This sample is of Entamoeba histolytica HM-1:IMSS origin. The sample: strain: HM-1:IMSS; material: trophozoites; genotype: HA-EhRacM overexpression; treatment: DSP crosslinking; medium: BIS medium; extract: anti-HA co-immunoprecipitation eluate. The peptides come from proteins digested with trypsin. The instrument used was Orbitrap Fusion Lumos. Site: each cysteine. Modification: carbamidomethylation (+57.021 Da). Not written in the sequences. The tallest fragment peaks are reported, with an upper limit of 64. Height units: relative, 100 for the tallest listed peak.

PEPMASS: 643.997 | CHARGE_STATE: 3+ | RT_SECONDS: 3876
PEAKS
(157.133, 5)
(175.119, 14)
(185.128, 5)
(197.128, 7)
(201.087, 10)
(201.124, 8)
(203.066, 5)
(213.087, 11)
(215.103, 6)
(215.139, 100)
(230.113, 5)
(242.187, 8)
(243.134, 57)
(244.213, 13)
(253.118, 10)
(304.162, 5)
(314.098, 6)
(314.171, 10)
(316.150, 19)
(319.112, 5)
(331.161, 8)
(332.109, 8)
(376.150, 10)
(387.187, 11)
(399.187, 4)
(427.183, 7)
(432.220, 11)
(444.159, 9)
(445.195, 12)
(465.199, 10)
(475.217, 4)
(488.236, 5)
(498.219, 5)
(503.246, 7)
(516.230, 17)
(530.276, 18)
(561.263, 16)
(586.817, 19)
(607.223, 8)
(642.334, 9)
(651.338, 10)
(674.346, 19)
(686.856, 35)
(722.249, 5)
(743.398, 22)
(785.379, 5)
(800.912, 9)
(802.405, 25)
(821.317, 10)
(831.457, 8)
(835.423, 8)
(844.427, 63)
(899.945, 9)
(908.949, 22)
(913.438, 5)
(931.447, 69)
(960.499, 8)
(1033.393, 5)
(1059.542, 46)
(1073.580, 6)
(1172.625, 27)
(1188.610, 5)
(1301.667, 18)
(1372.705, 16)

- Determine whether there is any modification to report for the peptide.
  No modifications to list.

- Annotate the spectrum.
  175.12 is y(1), 304.16 is y(2), 432.22 is y(3), 561.26 is y(4), 674.35 is y(5), 802.41 is y(6), 931.45 is y(7), 1059.54 is y(8), 530.28 is y(8)++, 1172.63 is y(9), 586.82 is y(9)++, 1301.67 is y(10), 651.34 is y(10)++, 1372.71 is y(11), 686.86 is y(11)++, 743.40 is y(12)++, 800.91 is y(13)++, 844.43 is y(14)++, 908.95 is y(15)++, 243.13 is b(2), 445.20 is b(4), 785.38 is y(6)-NH3, 913.44 is y(7)-H2O, 642.33 is y(10)-H2O++, 835.42 is y(14)-H2O++, 899.95 is y(15)-H2O++, 427.18 is b(4)-H2O, 215.14 is a(2), 157.13 is internal IA-CO, 185.13 is internal IA, 201.09 is internal AE, 203.07 is internal SD, 242.19 is internal LK, 314.10 is internal ESD-H2O, 314.17 is internal IAE, 316.15 is internal SDI, 332.11 is internal ESD, 387.19 is internal SDIA

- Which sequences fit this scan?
  LESDIAELKEQLEQER (prob. 99%)